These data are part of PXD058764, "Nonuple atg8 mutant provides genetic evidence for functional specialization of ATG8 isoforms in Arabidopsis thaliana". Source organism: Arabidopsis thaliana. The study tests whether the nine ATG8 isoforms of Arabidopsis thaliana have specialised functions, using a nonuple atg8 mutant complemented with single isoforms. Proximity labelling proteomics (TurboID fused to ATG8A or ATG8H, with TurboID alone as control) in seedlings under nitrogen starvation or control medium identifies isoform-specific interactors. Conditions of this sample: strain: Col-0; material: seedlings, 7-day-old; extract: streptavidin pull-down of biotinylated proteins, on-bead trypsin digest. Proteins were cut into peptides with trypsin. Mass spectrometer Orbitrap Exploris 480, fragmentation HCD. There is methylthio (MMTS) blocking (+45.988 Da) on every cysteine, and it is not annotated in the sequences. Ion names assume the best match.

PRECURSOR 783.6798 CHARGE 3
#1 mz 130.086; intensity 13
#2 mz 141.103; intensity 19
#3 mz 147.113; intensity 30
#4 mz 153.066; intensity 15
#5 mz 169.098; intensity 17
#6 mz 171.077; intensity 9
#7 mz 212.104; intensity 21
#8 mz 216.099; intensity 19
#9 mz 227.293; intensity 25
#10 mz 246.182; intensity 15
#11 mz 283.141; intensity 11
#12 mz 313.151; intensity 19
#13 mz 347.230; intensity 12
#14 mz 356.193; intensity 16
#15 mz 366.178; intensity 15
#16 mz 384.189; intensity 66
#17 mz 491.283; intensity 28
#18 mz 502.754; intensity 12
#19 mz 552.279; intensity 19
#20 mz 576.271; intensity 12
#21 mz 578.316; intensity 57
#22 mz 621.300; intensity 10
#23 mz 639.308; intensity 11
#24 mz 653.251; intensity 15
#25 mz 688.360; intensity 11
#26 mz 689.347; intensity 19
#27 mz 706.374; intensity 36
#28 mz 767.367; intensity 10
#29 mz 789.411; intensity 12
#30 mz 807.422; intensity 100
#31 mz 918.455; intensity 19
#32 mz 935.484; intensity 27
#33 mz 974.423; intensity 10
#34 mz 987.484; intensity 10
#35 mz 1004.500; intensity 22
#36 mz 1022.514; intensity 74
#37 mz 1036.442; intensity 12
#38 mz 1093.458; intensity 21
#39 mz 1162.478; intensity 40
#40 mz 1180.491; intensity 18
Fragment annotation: 130.086 [y1-NH3], 141.103 [a2], 147.113 [y1], 169.098 [b2], 212.104 [internal PN], 216.099 [internal NT], 246.182 [y2], 283.141 [b3], 313.151 [internal PNT], 347.230 [y3], 356.193 [a4], 366.178 [b4-H2O], 384.189 [b4], 491.283 [y5], 502.754 [y10-H2O++], 552.279 [b6], 576.271 [y11-H2O++], 578.316 [y6], 621.300 [b7-H2O], 639.308 [b7], 688.360 [y7-H2O], 689.347 [y7-NH3], 706.374 [y7], 767.367 [b9], 789.411 [y8-H2O], 807.422 [y8], 918.455 [y9-NH3], 935.484 [y9], 974.423 [y21-H2O++], 1004.500 [y10-H2O], 1022.514 [y10], 1036.442 [b12], 1093.458 [b13], 1162.478 [b14-H2O], 1180.491 [b14]
Potential peptides:
1. APNTPASGAN(-nh3)GDGSM(ox)SQTQSGSTVK (more likely than not)
Observed mass: 2348.018 Da